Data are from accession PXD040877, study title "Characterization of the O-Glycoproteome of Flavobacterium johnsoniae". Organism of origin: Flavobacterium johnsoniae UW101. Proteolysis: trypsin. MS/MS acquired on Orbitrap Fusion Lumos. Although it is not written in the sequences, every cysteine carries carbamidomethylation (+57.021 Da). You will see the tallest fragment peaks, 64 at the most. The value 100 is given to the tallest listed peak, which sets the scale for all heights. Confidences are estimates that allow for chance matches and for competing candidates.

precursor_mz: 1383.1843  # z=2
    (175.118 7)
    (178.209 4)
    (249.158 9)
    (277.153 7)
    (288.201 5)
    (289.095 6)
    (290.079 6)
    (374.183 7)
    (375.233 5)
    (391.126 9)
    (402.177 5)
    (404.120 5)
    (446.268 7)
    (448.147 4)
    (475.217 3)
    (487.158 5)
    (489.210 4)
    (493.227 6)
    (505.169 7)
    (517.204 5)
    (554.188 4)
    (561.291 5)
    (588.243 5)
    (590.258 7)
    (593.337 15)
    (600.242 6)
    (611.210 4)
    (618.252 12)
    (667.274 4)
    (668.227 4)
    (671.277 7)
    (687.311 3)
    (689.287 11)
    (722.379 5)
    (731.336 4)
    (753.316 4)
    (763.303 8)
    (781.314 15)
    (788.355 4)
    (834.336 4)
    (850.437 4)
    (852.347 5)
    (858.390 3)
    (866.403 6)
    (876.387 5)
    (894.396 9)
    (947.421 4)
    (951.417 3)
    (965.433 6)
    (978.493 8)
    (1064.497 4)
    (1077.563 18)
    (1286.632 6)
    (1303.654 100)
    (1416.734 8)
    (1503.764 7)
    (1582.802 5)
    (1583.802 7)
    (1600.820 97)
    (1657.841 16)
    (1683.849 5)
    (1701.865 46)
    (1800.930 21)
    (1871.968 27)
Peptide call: no peptide assigned
Precursor neutral mass: 2764.354 Da